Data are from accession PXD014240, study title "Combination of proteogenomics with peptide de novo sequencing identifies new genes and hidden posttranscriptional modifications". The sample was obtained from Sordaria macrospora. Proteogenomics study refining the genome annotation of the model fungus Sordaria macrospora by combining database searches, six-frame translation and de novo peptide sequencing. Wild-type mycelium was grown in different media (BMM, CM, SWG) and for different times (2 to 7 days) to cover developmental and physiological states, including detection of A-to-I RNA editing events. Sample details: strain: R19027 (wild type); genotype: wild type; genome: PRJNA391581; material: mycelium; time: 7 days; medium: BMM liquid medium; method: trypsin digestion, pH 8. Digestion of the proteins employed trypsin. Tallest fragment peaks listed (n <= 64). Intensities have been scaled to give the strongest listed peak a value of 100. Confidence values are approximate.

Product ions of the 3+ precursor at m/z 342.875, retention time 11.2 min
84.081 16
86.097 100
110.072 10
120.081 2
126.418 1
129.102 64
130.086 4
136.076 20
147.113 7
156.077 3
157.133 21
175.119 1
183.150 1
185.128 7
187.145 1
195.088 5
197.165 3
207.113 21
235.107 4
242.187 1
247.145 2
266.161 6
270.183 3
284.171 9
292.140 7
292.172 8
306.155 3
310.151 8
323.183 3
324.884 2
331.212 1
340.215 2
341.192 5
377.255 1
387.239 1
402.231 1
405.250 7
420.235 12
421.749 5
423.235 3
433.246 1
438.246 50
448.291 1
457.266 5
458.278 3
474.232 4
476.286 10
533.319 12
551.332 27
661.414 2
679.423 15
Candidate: LAYKLPGHK
Confidence in the match: secure, 99%
Competing matches: none found
Chemical formula: C49H79N13O11
Calculated monoisotopic mass: 1025.6022 Da
Matched intensity: 88%
Bonds covered: 8 of 8
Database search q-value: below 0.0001
Taxon: Sordaria macrospora
Stretches of unproven order: none
Fragment matches: 84.081 is immonium K-NH3, 86.097 is immonium L/I, 110.072 is immonium H, 129.102 is y1-H2O, 130.086 is y1-NH3, 136.076 is immonium Y, 147.113 is y1, 157.133 is a2, 185.128 is b2, 195.088 is internal GH, 207.113 is internal AY-CO, 235.107 is internal AY, 242.187 is internal KL, 266.161 is y2-H2O, 284.171 is y2, 292.140 is internal PGH, 323.183 is y3-H2O, 340.215 is y6++, 341.192 is y3, 405.250 is internal YKL, 420.235 is y4-H2O, 421.749 is y7++, 438.246 is y4, 448.291 is a4, 457.266 is y8++, 458.278 is b4-H2O, 476.286 is b4, 551.332 is y5, 679.423 is y6